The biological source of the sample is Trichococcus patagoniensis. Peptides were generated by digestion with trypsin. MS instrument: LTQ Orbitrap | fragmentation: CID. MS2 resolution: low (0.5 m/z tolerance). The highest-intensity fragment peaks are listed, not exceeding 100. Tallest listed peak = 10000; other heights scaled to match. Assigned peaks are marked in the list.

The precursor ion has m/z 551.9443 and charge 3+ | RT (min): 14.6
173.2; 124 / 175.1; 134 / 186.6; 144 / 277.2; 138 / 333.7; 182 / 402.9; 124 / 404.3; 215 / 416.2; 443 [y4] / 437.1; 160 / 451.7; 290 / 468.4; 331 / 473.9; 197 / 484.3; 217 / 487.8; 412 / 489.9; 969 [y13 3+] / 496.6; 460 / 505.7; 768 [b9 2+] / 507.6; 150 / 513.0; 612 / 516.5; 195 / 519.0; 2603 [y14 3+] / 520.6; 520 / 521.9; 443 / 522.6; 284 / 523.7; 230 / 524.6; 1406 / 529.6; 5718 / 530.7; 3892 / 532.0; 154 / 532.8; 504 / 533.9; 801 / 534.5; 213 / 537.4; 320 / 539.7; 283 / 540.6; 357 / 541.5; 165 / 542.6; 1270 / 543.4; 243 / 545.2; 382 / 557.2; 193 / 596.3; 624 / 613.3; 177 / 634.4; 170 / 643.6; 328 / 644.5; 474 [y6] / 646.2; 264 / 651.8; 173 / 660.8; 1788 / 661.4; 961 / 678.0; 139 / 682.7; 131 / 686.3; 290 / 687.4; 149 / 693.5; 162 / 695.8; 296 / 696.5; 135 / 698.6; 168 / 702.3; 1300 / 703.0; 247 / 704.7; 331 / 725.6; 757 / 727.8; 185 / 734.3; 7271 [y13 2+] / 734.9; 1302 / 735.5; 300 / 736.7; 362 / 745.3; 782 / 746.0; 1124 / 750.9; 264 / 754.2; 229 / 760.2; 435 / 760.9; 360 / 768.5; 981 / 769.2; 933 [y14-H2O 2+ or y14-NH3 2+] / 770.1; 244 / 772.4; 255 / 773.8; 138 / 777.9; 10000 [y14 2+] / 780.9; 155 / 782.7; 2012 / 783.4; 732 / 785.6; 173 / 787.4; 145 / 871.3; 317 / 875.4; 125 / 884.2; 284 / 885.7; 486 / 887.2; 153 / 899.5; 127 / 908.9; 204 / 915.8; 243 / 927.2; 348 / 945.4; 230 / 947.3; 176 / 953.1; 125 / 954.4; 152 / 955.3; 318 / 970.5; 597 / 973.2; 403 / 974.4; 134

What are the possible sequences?
VSM(ox)ENGM(ox)KTVEVAVK (high, 99%)

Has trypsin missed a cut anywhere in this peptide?
After K8; 1 in total.

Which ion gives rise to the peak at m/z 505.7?
The peak at m/z 505.7 belongs to b9 2+, i.e. the first 9 residues (VSMENGMKT), charge 2+.

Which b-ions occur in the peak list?
b9.

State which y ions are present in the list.
y4, y6, y13 and y14.